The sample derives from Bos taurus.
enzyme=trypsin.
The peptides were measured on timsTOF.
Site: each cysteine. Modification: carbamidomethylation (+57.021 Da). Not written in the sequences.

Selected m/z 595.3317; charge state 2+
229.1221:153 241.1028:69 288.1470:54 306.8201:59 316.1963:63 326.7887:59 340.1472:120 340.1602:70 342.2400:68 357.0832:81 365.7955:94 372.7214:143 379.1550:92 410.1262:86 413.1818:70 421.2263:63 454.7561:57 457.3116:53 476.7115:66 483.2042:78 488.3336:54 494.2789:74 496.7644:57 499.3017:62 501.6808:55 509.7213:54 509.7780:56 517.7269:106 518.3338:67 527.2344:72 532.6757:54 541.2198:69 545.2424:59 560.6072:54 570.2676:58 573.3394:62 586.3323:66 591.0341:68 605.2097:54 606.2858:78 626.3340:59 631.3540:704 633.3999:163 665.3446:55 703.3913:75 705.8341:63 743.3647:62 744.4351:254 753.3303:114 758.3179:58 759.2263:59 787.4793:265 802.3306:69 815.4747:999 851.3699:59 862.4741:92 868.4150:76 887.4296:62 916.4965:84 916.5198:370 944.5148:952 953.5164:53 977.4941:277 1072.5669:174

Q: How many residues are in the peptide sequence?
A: 10 amino acid residues.

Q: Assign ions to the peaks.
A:
mz,ion
631.3540,b5+
744.4351,b6+
372.7214,b6++
815.4747,b7+
944.5148,b8+
1072.5669,b9+
499.3017,b4-NH3+
787.4793,a7+
916.5198,a8+

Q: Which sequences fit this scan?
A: FRVLDLAEQV, firm

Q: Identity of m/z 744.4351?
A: m/z 744.4351 is labelled b6+, which refers to the first 6 residues (FRVLDL), charge 1+.

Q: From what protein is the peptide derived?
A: Splicing factor 45 (RBM17, A7MB77), residues 392 to 401; number of other genes with the same peptide: 1.

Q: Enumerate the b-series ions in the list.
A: b5, b6, b7, b8 and b9.

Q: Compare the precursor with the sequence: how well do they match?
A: Expected m/z 595.3324; deviation -1.2 ppm.